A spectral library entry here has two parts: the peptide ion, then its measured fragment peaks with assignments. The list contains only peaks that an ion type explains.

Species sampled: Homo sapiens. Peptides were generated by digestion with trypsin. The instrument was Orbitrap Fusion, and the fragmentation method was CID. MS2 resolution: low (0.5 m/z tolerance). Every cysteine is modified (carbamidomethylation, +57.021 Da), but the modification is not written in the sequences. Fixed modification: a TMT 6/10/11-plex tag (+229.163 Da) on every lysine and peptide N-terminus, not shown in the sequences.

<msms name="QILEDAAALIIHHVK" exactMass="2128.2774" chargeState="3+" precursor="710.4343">
<mz>376.21 475.30 485.93 521.48 578.31 612.38 613.22 749.43 759.54 828.46 829.74</mz>
<intensity>54.8 64.4 61.3 67.4 38.4 100.0 26.8 39.8 30.0 74.1 27.9</intensity>
<assignment>"y1" "y2" "b7(2+)" "b8(2+)" "b9(2+)" "y3" "y3 M+1" "y4" "b12(2+)" "b5" "y13(2+)"</assignment>
</msms>
Confidence: confident

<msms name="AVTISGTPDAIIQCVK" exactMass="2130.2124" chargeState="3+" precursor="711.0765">
<mz>376.17 377.12 475.22 571.81 614.44 628.44 635.30 636.74 675.87 684.80 749.14 763.31 764.45 820.31 829.06 859.36 860.45 876.37 877.45 878.32 1142.48 1255.67</mz>
<intensity>71.9 7.9 45.7 30.1 8.9 82.3 50.7 26.4 8.9 100.0 8.8 45.2 10.9 15.7 83.6 21.4 8.8 24.7 8.4 20.8 10.3 22.0</intensity>
<assignment>"y1" "y1 M+1" "y2" "b10(2+)" "b4" "b11(2+)" "y3" "y9(2+)" "b12-H2O(2+)" "b12(2+)" "b13(2+)" "y4" "y4 M+1" "b14-H2O(2+) or b14-NH3(2+)" "b14(2+)" "b7" "b7 M+1" "y5" "y5 M+1" "b15(2+)" "b10" "b11"</assignment>
</msms>
Confidence: confident